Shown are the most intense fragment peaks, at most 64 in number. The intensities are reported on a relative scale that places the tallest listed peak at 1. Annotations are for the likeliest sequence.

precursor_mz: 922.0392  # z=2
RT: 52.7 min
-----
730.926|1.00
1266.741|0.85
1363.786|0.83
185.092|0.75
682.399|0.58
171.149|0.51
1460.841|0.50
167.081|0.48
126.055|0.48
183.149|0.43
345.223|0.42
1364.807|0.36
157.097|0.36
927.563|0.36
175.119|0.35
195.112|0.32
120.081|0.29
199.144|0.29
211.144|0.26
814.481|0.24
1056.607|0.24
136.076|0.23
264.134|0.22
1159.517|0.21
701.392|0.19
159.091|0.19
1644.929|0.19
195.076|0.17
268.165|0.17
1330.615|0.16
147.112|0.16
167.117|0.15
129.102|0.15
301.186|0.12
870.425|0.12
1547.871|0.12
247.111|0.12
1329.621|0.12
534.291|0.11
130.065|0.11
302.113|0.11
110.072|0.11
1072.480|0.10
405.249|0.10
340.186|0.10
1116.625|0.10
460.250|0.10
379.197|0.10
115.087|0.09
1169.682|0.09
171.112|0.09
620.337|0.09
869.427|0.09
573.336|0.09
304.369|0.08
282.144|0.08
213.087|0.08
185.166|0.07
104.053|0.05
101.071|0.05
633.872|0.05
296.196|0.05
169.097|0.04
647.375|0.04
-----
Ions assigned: {"y1": 175.119, "y3": 345.223, "y4": 460.250, "y5": 573.336, "y6": 701.392, "y7": 814.481, "y8": 927.563, "y9": 1056.607, "y10": 1169.682, "y11": 1266.741, "y11^2": 633.872, "y12": 1363.786, "y12^2": 682.399, "y13": 1460.841, "y13^2": 730.926, "y14": 1547.871, "y15": 1644.929, "b2": 199.144, "b3": 296.196, "a2": 171.149, "int. PS-CO": 157.097, "int. PS-H2O": 167.081, "int. PP-CO": 167.117, "int. AV": 171.112, "int. PL-CO": 183.149, "int. PS": 185.092, "int. PP": 195.112, "int. PL": 211.144, "int. PSP-H2O": 264.134, "int. PSP": 282.144, "int. PLE": 340.186, "int. PSPP": 379.197, "int. PPPL": 405.249, "int. PPPLE": 534.291, "int. PPPLEI": 647.375, "immonium Q": 101.071}
Best candidate: VVPSPPPLEILQIDAVR
Est. probability: 0.99
Mods: none; Elemental formula: C85H143N21O24; Theoretical neutral mass: 1842.0615 Da; Cleavages seen: 14 of 16

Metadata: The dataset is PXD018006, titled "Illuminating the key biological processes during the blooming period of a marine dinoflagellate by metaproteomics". The biological material was derived from Prorocentrum donghaiense. Digestion of the proteins employed trypsin. Recorded with HCD fragmentation (instrument: Q Exactive HF).